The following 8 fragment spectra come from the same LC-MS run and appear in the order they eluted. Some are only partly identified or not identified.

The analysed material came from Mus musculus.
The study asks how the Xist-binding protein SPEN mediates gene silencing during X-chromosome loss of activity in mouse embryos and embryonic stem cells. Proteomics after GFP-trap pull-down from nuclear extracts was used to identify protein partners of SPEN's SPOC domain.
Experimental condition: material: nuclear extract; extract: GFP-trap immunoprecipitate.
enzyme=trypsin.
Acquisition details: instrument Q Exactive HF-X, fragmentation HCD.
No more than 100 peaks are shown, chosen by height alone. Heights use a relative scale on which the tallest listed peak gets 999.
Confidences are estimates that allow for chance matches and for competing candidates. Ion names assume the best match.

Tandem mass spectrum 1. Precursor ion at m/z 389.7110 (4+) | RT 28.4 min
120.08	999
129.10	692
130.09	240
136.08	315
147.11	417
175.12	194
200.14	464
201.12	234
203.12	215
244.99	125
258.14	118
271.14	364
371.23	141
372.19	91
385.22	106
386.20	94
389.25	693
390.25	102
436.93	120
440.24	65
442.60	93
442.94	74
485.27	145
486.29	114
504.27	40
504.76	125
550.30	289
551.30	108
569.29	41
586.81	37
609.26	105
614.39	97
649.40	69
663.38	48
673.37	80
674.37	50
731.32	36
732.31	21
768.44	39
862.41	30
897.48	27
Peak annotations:
120.08 → Imm-F
129.10 → y1-H2O
130.09 → y1-NH3
147.11 → y1
271.14 → b3
372.19 → internal GGEK
440.24 → y8-H2O++
504.27 → y9-H2O++
504.76 → y9-NH3++
586.81 → y10++
768.44 → y7
897.48 → y8
Candidates:
* NGVIFQEGGEKHLK (very likely, 90%)
Modified residues: none
Mass error: -0.4 ppm
Matched intensity: 42%

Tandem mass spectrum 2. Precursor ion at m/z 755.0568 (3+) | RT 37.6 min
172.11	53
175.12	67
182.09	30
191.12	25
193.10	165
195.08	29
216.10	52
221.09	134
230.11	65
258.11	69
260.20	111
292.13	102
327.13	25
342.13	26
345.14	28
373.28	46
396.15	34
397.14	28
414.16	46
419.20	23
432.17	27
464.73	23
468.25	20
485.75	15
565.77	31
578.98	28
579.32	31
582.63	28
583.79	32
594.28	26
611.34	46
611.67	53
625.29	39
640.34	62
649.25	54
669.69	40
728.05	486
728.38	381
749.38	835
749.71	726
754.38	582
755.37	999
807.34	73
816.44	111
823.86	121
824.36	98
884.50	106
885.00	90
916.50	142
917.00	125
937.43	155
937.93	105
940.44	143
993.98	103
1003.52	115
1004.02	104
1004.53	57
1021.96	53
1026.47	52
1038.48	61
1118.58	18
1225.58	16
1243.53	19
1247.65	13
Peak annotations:
230.11 → a2
258.11 → b2
260.20 → y2
327.13 → b3-H2O
345.14 → b3
373.28 → y3
414.16 → b4-H2O
432.17 → b4
594.28 → b11-H2O++
640.34 → y17+++
649.25 → b6-NH3
749.38 → precursor-NH3+++
749.71 → precursor-NH3+++ M+1
823.86 → b15-NH3++
884.50 → y16-CH4SO++
885.00 → y16-CH4SO++ M+1
916.50 → y16++
917.00 → y16++ M+1
937.43 → b17-NH3++
937.93 → b17-NH3++ M+1
993.98 → b18-NH3++
1003.52 → y18++
1004.02 → y18++ M+1
1004.53 → y18++ M+2
Candidates:
* QESSPHGTPQRPVDM(ox)VQLLK (very likely, 90%)
Modified residues: oxidation on M15
Mass error: +2.6 ppm
Matched intensity: 44%

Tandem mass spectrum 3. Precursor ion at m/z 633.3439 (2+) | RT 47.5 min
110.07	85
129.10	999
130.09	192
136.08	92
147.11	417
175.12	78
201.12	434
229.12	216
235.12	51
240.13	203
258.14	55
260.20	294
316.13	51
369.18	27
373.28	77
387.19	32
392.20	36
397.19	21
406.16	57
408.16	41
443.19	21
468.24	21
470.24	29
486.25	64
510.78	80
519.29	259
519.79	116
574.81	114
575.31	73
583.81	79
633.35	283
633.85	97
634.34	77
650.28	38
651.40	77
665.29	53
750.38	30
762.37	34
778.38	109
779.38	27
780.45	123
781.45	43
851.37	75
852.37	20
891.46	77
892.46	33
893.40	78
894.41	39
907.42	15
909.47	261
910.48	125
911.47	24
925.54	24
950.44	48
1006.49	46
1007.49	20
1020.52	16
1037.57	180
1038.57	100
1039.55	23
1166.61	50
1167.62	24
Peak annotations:
129.10 → y1-H2O
130.09 → y1-NH3
147.11 → y1
201.12 → a2
229.12 → b2
240.13 → internal EK-H2O
258.14 → internal EK
260.20 → y2
373.28 → y3
387.19 → internal EKE
392.20 → internal FMI
406.16 → internal EEF
408.16 → internal EFM
468.24 → b4-H2O
486.25 → b4
510.78 → y8-NH3++
519.29 → y8++
519.79 → y8++ M+1
574.81 → y9-H2O++
575.31 → y9-H2O++ M+1
583.81 → y9++
762.37 → b6
891.46 → y7-H2O
892.46 → y7-H2O M+1
893.40 → b7
894.41 → b7 M+1
909.47 → y7
910.48 → y7 M+1
911.47 → y7 M+2
1006.49 → b8
1007.49 → b8 M+1
1037.57 → y8
1038.57 → y8 M+1
1166.61 → y9
1167.62 → y9 M+1
Candidates:
* VEKEEFMILK (near certain, 99%)
Modified residues: none
Mass error: -0.4 ppm
Matched intensity: 75%

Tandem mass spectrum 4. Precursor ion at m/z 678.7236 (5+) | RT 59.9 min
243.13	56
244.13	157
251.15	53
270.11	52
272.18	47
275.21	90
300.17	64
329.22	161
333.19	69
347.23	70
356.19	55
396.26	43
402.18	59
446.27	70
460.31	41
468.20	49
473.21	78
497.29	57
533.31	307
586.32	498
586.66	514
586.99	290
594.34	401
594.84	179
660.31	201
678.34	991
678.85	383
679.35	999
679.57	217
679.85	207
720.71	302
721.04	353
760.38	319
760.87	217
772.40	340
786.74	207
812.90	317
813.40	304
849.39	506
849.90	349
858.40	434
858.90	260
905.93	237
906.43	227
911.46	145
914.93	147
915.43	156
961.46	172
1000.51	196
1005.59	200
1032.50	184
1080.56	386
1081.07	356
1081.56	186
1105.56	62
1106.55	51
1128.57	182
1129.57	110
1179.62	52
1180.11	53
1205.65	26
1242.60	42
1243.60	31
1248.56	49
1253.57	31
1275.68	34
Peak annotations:
244.13 → y4-NH3++
275.21 → y2
586.32 → y5-NH3
660.31 → y13++
772.40 → y7-NH3
849.39 → b14-H2O++
849.90 → b14-H2O++ M+1
858.40 → b14++
858.90 → b14++ M+1
905.93 → b15-H2O++
906.43 → b15-H2O++ M+1
914.93 → b15++
915.43 → b15++ M+1
961.46 → y9
1032.50 → y10
1248.56 → y12
Candidates:
* EMNEFIHREQNSLSLLEASEADGDAVNDKK (toss-up, 60%)

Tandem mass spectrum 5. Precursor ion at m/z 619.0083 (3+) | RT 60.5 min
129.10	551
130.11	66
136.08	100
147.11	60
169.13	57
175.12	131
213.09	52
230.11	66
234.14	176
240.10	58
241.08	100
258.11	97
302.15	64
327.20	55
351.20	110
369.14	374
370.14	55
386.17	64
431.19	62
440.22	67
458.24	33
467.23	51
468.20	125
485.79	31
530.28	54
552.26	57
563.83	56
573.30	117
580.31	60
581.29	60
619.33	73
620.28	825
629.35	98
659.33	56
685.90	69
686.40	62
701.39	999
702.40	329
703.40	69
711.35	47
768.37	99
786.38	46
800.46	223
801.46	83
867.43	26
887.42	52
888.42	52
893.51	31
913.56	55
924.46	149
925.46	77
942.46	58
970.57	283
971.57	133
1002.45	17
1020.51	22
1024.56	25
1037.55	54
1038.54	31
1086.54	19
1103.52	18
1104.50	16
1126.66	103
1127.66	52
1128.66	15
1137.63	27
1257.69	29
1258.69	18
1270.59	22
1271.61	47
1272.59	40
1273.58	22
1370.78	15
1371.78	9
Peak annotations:
129.10 → y1-H2O
130.11 → y1-H2O M+1
147.11 → y1
230.11 → a2
234.14 → y2
240.10 → b2-H2O
241.08 → b2-NH3
258.11 → b2
302.15 → internal LMG
327.20 → internal GVGL
351.20 → y6++
369.14 → b3-NH3
370.14 → b3-NH3 M+1
386.17 → b3
467.23 → b4-H2O
485.79 → y9++
563.83 → y11++
580.31 → b5-H2O
581.29 → b5-NH3
629.35 → y12++
685.90 → y13++
686.40 → y13++ M+1
701.39 → y6
702.40 → y6 M+1
703.40 → y6 M+2
711.35 → b6-H2O
768.37 → b7-H2O
786.38 → b7
800.46 → y7
801.46 → y7 M+1
867.43 → b8-H2O
913.56 → y8
924.46 → b9-H2O
925.46 → b9-H2O M+1
942.46 → b9
970.57 → y9
971.57 → y9 M+1
1037.55 → b10-H2O
1126.66 → y11
1127.66 → y11 M+1
1128.66 → y11 M+2
1370.78 → y13
1371.78 → y13 M+1
Candidates:
* QEQVLMGVGLVPVRDSK (near certain, 99%)
Modified residues: none
Mass error: -0.1 ppm
Matched intensity: 70%

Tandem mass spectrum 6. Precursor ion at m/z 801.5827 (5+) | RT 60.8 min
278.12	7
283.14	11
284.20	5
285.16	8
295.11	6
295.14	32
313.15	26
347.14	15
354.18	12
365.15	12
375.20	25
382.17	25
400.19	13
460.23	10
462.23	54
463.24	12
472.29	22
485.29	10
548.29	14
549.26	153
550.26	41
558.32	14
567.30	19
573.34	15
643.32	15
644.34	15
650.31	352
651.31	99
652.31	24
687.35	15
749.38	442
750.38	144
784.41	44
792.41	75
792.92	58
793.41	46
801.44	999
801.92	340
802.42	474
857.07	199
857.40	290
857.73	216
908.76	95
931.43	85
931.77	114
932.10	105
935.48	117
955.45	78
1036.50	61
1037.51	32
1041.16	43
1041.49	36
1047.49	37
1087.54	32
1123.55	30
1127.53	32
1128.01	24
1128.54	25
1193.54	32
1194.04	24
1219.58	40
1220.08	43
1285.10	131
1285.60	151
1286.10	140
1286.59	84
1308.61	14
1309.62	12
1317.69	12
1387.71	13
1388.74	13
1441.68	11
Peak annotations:
313.15 → internal PGSA
375.20 → y3
400.19 → internal PGSAS
460.23 → b5
462.23 → y4
549.26 → y5
550.26 → y5 M+1
650.31 → y6
651.31 → y6 M+1
652.31 → y6 M+2
749.38 → y7
750.38 → y7 M+1
857.07 → b24+++
857.40 → b24+++ M+1
857.73 → b24+++ M+2
935.48 → y9
1047.49 → b10-NH3
1123.55 → y11
1193.54 → b11
1219.58 → b23++
1220.08 → b23++ M+1
1285.10 → b24++
1285.60 → b24++ M+1
1286.10 → b24++ M+2
1286.59 → b24++ M+3
Candidates:
* ALMGSFDDKVEDHGVVM(ox)SHPVGIMPGSASTSVVTSSEAR (likely, 70%)
* ALMGSFDDKVEDHGVVMSHPVGIM(ox)PGSASTSVVTSSEAR (long shot, 15%)
The doubt is over which residue is modified.

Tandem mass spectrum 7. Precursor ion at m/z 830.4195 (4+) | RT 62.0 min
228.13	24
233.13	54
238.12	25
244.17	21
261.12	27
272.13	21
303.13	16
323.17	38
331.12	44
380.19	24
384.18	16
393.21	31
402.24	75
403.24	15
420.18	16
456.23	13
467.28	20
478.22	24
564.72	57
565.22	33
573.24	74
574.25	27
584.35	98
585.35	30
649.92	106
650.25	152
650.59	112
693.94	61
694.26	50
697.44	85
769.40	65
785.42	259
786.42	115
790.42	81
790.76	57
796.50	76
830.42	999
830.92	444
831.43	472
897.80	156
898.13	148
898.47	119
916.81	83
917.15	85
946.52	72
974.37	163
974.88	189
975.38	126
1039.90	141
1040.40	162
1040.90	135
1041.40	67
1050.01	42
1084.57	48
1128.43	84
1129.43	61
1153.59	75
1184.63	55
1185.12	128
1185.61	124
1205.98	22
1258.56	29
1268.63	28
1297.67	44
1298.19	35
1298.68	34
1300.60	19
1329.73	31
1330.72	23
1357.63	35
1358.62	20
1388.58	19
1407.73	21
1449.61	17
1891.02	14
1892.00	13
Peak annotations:
303.13 → a4
331.12 → b4
393.21 → y8++
402.24 → y4
403.24 → y4 M+1
785.42 → y8
786.42 → y8 M+1
830.42 → precursor++++
1084.57 → y11
1258.56 → b14
1357.63 → b15
Candidates:
* SDGAIGHYSGGGQAVKEWLLAHEGIPTGQPASK (toss-up, 60%)

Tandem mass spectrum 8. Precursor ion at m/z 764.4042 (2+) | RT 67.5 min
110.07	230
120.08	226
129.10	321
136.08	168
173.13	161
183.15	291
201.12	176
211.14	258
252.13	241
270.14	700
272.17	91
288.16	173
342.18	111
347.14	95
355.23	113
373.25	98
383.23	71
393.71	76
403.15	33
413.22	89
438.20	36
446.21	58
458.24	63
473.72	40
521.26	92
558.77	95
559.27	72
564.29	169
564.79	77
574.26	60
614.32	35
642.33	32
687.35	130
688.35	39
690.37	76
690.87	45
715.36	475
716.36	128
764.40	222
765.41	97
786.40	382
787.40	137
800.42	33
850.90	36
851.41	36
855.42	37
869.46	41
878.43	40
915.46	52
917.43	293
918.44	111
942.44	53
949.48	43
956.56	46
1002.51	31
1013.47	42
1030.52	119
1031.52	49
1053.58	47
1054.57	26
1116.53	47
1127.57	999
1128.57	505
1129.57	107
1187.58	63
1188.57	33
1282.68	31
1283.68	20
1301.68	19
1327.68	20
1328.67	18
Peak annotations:
173.13 → a2
183.15 → internal LP-CO
201.12 → b2
211.14 → internal LP
270.14 → b3-H2O
272.17 → y2
288.16 → b3
342.18 → internal PLM
347.14 → internal QSM
383.23 → b4-H2O
413.22 → internal PLMA
564.29 → y10++
564.79 → y10++ M+1
715.36 → y6
716.36 → y6 M+1
786.40 → y7
787.40 → y7 M+1
917.43 → y8
918.44 → y8 M+1
1030.52 → y9
1031.52 → y9 M+1
1127.57 → y10
1128.57 → y10 M+1
1129.57 → y10 M+2
1327.68 → y12
Candidates:
* LSSLPLMAPQSMPR (near certain, 99%)
Modified residues: none
Mass error: -0.7 ppm
Matched intensity: 62%